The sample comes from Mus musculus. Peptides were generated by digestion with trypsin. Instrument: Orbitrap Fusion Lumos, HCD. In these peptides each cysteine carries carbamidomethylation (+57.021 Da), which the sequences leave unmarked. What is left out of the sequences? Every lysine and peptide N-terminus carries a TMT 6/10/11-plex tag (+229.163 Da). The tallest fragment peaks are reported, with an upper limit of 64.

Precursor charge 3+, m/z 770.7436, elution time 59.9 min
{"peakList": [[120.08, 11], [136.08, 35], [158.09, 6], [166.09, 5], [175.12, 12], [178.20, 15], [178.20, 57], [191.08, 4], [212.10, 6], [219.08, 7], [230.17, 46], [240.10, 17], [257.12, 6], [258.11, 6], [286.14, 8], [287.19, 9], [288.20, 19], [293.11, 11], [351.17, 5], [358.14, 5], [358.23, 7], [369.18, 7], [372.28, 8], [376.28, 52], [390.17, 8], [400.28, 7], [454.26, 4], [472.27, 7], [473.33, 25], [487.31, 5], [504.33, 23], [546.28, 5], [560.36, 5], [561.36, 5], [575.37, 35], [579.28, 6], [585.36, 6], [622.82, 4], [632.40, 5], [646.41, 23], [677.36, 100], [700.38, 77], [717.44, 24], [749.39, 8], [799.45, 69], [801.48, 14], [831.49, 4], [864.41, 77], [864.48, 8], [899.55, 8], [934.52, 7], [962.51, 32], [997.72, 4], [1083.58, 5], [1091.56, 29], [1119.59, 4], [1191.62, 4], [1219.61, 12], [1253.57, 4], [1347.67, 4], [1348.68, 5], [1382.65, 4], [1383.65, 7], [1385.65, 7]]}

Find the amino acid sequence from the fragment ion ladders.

Neutral mass 2309.209 Da (precursor m/z 770.7436, 3+).

The y ions, taken from the C-terminus, build up from water plus a proton (19.018):
y1 376.28: +357.26 = K(+229.16)
y2 504.33: +128.05 = Q
y3 575.37: +71.04 = A
y4 646.41: +71.04 = A
y5 717.44: +71.03 = A
y6 864.48: +147.04 = M(+15.99)
How far from the last y ion to MH+? 1445.74 = a gap, not read here

b ions, from the N-terminus, starting at a proton (1.007):
b1 358.23: +357.22 = Q with the terminal +229.16
b2 472.27: +114.04 = N
b3 585.36: +113.09 = L/I
b4 700.38: +115.02 = D
b5 799.45: +99.07 = V
b6 962.51: +163.06 = Y
b7 1091.56: +129.05 = E
b8 1219.61: +128.05 = Q
b9 1347.67: +128.06 = Q

Across the two ladders, b 1347.67 to the complement of y 864.48: 99.07 = V

Matched peptide: QNLDVYEQQVM(+15.99)AAAQK. Calculated mass: 2309.209 Da. These steps cannot tell L from I.

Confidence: 0.99
Peak identities: 136.08 -> imm(Y), 191.08 -> M(+15.99)A-CO internal, 219.08 -> M(+15.99)A internal, 230.17 -> tag ion, 240.10 -> EQ-H2O internal, 257.12 -> QQ internal, 258.11 -> EQ internal, 293.11 -> YE internal, 358.23 -> b1, 376.28 -> y1, 454.26 -> b2-H2O, 472.27 -> b2, 487.31 -> y2-NH3, 504.33 -> y2, 575.37 -> y3, 585.36 -> b3, 646.41 -> y4, 700.38 -> b4, 717.44 -> y5, 799.45 -> b5, 864.48 -> y6, 899.55 -> y7-CH4SO, 934.52 -> a6, 962.51 -> b6, 1091.56 -> b7, 1191.62 -> a8, 1219.61 -> b8, 1347.67 -> b9, 1348.68 -> b9 M+1